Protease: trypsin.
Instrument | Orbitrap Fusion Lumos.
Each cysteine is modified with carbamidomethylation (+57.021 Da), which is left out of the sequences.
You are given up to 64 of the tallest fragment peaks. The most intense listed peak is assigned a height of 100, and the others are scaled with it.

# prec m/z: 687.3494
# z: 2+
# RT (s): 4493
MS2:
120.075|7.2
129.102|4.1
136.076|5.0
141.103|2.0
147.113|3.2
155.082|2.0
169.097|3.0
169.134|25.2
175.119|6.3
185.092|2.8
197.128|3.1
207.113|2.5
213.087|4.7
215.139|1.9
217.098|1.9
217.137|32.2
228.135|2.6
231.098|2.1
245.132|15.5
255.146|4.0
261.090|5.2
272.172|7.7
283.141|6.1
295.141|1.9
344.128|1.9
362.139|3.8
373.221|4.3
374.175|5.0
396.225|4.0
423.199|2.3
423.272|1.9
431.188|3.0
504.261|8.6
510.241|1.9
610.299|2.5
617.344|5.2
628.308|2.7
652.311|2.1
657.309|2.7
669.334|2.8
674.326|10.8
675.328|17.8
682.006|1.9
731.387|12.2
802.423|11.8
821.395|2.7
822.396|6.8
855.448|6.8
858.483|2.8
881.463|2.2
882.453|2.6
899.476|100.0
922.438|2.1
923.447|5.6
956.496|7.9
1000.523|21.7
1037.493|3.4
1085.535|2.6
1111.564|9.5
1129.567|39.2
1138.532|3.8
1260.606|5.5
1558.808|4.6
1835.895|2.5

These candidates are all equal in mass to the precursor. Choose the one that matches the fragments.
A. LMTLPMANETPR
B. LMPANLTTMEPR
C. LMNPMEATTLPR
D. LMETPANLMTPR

Selected: D, LMETPANLMTPR. Number of matched b and y ions: 6 for A, 5 for B, 5 for C and 13 for D.

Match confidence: 0.99
Ion assignments: 175.119 y1, 272.172 y2, 373.221 y3, 504.261 y4, 617.344 y5, 731.387 y6, 802.423 y7, 899.476 y8, 1000.523 y9, 1129.567 y10, 1260.606 y11, 245.132 b2, 374.175 b3, 255.146 y2-NH3, 881.463 y8-H2O, 882.453 y8-NH3, 1111.564 y10-H2O, 217.137 a2, 141.103 internal PA-CO, 169.097 internal PA, 213.087 internal ET-H2O, 228.135 internal NL, 231.098 internal ET, 261.090 internal ME, 283.141 internal PAN, 344.128 internal MET-H2O, 362.139 internal MET, 396.225 internal PANL, 628.308 internal PANLMT